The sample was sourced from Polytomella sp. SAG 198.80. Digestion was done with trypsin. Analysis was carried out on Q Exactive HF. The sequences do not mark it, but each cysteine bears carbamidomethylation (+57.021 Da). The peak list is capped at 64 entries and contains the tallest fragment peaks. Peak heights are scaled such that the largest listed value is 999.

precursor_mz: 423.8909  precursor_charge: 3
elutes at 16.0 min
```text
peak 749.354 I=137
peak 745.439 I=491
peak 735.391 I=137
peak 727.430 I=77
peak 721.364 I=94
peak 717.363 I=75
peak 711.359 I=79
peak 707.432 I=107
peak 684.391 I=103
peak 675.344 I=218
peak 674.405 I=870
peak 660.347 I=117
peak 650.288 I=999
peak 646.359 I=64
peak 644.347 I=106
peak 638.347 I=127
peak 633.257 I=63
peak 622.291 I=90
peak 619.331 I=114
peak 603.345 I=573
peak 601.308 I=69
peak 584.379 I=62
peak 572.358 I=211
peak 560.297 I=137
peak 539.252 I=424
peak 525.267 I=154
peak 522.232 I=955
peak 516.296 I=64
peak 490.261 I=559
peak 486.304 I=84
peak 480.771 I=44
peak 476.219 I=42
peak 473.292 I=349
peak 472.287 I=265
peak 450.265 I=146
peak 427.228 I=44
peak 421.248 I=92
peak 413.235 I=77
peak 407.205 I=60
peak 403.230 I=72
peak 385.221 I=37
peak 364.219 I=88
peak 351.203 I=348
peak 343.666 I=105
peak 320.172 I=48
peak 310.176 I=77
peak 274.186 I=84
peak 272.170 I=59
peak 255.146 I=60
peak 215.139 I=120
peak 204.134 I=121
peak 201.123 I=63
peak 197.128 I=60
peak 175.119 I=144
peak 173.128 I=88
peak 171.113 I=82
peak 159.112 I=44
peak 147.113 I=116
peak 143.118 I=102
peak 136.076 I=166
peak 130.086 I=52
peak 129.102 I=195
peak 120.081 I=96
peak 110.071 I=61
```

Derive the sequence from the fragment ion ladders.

The precursor ion (m/z 423.8909, charge 3+) has a neutral mass of 1268.651 Da.

The y ladder begins at 19.018 (water plus a proton) and is read from the C-terminus:
y1 147.113: +128.095 = K
y2 204.134: +57.021 = G
y3 351.203: +147.069 = F
From: last y ion; to: whole peptide (MH+); difference: 918.46 = an open gap

b-ion ladder, read starting at the N-terminus, from a single proton (1.007):
b2 320.172: +319.165 = a gap consistent with R + Y
b3 407.205: +87.033 = S
b4 522.232: +115.027 = D
b5 650.288: +128.056 = Q
b6 749.354: +99.066 = V

Given the precursor mass, the b ion at 749.354 and the y ion at 351.203 break bonds that are 170.11 apart: a gap consistent with A + V, or G + L/I

From these steps alone: <gap 319.165>SDQV<gap 170.11>FGK.

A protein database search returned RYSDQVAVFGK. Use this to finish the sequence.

The gap of 319.165 is RY, calculated 319.164.
The gap of 170.11 is AV, calculated 170.106.
Total: 1268.651 Da calculated, 1268.651 Da from the precursor.

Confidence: secure
Ion assignments: 120.081 [imm(F)] | 129.102 [y1-H2O] | 130.086 [y1-NH3] | 136.076 [imm(Y)] | 147.113 [y1] | 204.134 [y2] | 320.172 [b2] | 351.203 [y3] | 407.205 [b3] | 522.232 [b4] | 603.345 [y6-NH3] | 622.291 [a5] | 633.257 [b5-NH3] | 650.288 [b5] | 721.364 [a6] | 749.354 [b6]